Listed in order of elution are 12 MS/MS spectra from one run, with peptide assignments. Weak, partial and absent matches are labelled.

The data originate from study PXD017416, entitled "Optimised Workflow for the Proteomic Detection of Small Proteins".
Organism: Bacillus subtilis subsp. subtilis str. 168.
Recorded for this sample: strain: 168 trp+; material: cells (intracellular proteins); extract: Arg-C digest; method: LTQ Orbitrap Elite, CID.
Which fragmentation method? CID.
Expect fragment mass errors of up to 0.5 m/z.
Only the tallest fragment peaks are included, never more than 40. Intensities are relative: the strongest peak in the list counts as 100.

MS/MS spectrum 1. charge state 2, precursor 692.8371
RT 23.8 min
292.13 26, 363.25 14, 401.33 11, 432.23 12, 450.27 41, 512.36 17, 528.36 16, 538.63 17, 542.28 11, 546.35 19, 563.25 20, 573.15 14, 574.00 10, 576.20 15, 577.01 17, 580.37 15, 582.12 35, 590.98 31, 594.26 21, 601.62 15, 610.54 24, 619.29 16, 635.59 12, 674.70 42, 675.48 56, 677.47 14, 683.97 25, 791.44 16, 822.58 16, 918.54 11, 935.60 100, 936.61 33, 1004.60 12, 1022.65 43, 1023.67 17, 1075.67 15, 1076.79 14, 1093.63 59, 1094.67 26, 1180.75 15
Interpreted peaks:
ion	m/z
y3	292.13
y4	363.25
y5-H2O	432.23
y5	450.27
y6	563.25
b5-H2O	576.20
b11^2	590.98
b5	594.26
y7	677.47
prec-H2O^2	683.97
y8	791.44
b7	822.58
b8-NH3	918.54
b8	935.60
b8 M+1	936.61
b9-H2O	1004.60
b9	1022.65
b9 M+1	1023.67
b10-H2O	1075.67
b10	1093.63
b10 M+1	1094.67
b11	1180.75
Peptide candidates:
#1 LEHTINNLSASGE: high

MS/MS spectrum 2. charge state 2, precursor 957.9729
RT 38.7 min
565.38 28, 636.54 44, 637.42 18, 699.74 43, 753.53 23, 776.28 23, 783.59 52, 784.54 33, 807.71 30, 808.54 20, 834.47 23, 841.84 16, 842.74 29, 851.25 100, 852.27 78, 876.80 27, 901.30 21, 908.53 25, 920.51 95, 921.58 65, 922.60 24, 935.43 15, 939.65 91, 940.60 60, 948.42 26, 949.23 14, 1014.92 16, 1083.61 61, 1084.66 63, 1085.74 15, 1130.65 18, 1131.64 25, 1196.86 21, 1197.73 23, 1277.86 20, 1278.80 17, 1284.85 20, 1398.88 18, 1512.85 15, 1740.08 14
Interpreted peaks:
ion	m/z
y4	565.38
y5	636.54
y5 M+1	637.42
y11^2	699.74
y6	783.59
y6 M+1	784.54
y15^2	901.30
y7	920.51
y7 M+1	921.58
prec-H2O^2	948.42
y8	1083.61
b10	1131.64
y9	1196.86
y11	1398.88
b13	1512.85
Peptide candidates:
#1 LVSTDN[Deamidated]SLYHFAYQVR via the M+1 peak: medium
#2 LVSTDNSLYHFAYQ[Deamidated]VR via the M+1 peak: very low

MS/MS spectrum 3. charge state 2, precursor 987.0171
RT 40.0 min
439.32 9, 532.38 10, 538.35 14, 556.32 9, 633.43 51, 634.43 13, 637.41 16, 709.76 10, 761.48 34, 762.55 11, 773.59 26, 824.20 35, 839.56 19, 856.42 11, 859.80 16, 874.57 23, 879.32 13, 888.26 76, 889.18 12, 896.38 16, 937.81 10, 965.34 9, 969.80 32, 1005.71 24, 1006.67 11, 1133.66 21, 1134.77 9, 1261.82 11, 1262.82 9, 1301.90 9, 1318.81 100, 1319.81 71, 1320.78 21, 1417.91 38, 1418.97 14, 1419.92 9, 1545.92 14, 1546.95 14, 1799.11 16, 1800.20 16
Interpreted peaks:
ion	m/z
y4	532.38
b7-H2O	538.35
b7	556.32
y5	633.43
y5 M+1	634.43
b8-H2O	637.41
y12^2	709.76
y6	761.48
y6 M+1	762.55
y14^2	773.59
y15^2	824.20
y16^2	859.80
y7	874.57
y17^2	888.26
y18^2	937.81
y8	1005.71
y8 M+1	1006.67
y9	1133.66
y9 M+1	1134.77
y10	1261.82
y10 M+1	1262.82
y11	1318.81
y11 M+1	1319.81
y12	1417.91
y12 M+1	1418.97
y14	1545.92
y14 M+1	1546.95
b18	1799.11
b18 M+1	1800.20
Peptide candidates:
#1 VVGATGAVGQQMLKTLEDR: high

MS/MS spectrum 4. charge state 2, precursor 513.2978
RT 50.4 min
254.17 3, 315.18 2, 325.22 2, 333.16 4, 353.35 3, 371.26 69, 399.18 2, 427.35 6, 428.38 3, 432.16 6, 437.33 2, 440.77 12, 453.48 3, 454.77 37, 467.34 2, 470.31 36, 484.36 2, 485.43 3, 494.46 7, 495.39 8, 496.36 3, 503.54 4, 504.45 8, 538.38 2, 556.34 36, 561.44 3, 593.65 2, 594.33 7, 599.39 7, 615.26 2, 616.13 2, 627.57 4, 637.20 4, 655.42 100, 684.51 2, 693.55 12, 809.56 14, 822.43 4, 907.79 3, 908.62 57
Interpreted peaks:
ion	m/z
y4-H2O	353.35
y4	371.26
b4	427.35
y5	470.31
prec-H2O^2	504.45
b5-H2O	538.38
b5	556.34
y6	599.39
b6	655.42
b8	809.56
b9	908.62
Peptide candidates:
#1 ALLEEVPGVV: high

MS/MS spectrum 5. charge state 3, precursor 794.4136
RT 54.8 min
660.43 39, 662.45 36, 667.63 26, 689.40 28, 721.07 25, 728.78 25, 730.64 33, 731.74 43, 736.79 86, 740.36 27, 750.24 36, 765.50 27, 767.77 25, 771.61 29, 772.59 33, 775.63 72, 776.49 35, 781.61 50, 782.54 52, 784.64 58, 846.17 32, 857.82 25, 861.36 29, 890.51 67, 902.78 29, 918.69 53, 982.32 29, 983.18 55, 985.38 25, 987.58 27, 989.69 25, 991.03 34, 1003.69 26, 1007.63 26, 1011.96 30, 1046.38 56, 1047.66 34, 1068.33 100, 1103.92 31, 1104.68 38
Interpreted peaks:
ion	m/z
y5	660.43
b12^2	689.40
b15^2	861.36
y7	890.51
b17^2	989.69
y8	1003.69
b9	1007.63
b18^2	1046.38
b19^2	1103.92
Peptide candidates:
#1 TYTEKTVAILEQLTEEQLDR via the M+1 peak: medium

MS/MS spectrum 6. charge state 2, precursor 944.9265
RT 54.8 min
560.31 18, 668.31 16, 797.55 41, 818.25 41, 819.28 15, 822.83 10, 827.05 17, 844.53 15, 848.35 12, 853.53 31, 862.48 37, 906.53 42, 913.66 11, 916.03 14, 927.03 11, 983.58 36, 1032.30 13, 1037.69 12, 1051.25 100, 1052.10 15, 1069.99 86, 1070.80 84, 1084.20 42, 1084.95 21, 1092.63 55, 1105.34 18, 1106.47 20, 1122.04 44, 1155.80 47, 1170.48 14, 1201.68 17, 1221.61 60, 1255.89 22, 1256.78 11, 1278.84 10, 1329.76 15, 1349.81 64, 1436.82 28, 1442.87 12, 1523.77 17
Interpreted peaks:
ion	m/z
b5	560.31
y7	668.31
y8	797.55
y15^2	822.83
b15^2	827.05
b16^2	862.48
b8	906.53
y9	983.58
b9	1092.63
y11	1201.68
b10	1221.61
b11	1278.84
y12	1329.76
b12	1349.81
b13	1436.82
y13	1442.87
b14	1523.77
Peptide candidates:
#1 MISDLKSMWEGASSEAF: high

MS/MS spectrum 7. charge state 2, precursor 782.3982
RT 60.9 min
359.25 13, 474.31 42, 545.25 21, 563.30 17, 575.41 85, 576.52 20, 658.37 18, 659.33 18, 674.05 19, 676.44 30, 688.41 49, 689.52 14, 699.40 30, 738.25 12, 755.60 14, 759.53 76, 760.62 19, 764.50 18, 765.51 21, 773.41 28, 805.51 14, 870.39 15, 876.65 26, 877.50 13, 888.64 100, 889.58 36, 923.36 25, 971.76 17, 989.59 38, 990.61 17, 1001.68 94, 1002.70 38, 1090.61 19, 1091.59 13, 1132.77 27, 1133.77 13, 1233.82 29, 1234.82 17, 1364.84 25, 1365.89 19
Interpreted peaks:
ion	m/z
y3	359.25
y4	474.31
b5-H2O	545.25
b5	563.30
y5	575.41
y5 M+1	576.52
b6-H2O	658.37
y12-H2O^2	674.05
b6	676.44
y6	688.41
y6 M+1	689.52
y7	759.53
y7 M+1	760.62
prec-H2O^2	773.41
b7	805.51
b8	876.65
b8 M+1	877.50
y8	888.64
y8 M+1	889.58
b9	989.59
b9 M+1	990.61
y9	1001.68
y9 M+1	1002.70
b10	1090.61
b10 M+1	1091.59
y10	1132.77
y10 M+1	1133.77
y11	1233.82
y11 M+1	1234.82
y12	1364.84
y12 M+1	1365.89
Peptide candidates:
#1 AQMTMIQ[Deamidated]AITDALR: high

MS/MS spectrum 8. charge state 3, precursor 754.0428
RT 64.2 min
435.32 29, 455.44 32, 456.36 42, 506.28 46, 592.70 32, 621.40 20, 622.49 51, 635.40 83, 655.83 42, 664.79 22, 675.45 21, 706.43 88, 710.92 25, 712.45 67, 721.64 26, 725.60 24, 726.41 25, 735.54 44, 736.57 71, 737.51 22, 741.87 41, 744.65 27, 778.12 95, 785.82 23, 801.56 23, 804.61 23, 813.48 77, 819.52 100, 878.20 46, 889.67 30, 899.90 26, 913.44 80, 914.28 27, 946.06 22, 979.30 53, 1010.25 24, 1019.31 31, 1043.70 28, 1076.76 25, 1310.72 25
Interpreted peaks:
ion	m/z
y3	435.32
y4	506.28
b12^2	592.70
b13^2	621.40
y5	635.40
b14^2	664.79
y6	706.43
b8	712.45
b15^2	721.64
b16^2	778.12
y15-H2O^2 or y7-H2O	801.56
b17-H2O^2	804.61
b17^2	813.48
y7	819.52
b18^2	878.20
y17^2	889.67
b19^2	913.44
y18^2	946.06
b20^2	979.30
b21^2	1043.70
y10	1076.76
b14-H2O	1310.72
Peptide candidates:
#1 QVAAISAADEEVGSLIAEAMER: fairly high

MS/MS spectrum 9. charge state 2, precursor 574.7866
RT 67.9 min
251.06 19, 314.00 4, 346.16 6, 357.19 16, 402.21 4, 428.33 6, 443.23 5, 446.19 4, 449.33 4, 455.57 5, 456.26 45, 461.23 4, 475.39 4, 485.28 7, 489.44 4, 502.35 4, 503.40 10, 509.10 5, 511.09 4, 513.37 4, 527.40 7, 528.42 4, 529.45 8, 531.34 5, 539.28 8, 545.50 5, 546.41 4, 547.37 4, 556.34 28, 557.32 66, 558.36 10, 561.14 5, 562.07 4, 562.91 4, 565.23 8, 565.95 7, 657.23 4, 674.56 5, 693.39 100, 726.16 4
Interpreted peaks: -
Peptide candidates: none found

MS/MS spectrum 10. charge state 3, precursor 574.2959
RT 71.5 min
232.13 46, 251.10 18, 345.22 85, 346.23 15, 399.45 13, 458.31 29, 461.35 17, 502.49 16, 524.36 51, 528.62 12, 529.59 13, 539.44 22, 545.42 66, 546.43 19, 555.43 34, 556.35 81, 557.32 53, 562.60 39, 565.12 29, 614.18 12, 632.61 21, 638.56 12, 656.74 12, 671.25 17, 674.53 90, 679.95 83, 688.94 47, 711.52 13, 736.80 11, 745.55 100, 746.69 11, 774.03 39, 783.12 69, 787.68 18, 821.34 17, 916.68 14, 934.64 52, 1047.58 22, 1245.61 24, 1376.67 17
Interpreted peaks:
ion	m/z
y2	232.13
y3	345.22
y4	458.31
b10^2	524.36
y5	545.42
y5 M+1	546.43
b12^2	632.61
y6	674.53
b13-H2O^2	679.95
b13^2	688.94
b14^2	745.55
b15^2	774.03
y14^2	783.12
y7	787.68
b8	821.34
b9	934.64
b10	1047.58
b12-H2O	1245.61
b13	1376.67
Peptide candidates:
#1 GVSDDEFALIESILGR: high

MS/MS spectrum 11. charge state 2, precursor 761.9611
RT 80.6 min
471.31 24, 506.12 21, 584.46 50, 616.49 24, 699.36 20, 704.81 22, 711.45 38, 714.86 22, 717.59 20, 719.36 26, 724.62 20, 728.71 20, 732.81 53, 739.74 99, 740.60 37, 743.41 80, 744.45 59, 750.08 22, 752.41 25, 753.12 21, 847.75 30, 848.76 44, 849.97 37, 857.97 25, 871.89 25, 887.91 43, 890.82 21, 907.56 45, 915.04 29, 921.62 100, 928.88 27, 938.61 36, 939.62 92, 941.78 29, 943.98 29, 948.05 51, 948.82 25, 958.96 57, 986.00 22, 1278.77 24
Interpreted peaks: -
Peptide candidates: no peptide assigned

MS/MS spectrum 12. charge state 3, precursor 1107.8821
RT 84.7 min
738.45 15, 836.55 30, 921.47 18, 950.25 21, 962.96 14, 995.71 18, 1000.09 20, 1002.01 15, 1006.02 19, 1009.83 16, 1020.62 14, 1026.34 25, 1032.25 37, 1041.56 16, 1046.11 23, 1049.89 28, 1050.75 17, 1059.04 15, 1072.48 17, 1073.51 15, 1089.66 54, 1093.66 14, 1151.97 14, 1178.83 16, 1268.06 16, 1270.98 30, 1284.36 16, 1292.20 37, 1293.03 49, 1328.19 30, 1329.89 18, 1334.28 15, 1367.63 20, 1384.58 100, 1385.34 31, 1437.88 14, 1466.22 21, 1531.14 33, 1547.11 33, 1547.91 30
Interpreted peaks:
ion	m/z
y6	738.45
b15^2	836.55
y8 or b17^2	950.25
y26^3	1000.09
y27^3	1032.25
b28^3	1059.04
b19^2	1072.48
b23^2	1293.03
b24^2	1328.19
b25^2	1384.58
b26^2	1466.22
b27^2	1531.14
Peptide candidates:
#1 NIPTSKSEKVMVQ[Deamidated]LDEVDQNDLVAIYENE: very low
#2 NIPTSKSEKVMVQLDEVDQNDLVAIYENE via the M+1 peak: very low
#3 N[Deamidated]IPTSKSEKVMVQLDEVDQNDLVAIYENE: very low
#4 NIPTSKSEKVMVQLDEVDQ[Deamidated]NDLVAIYENE: very low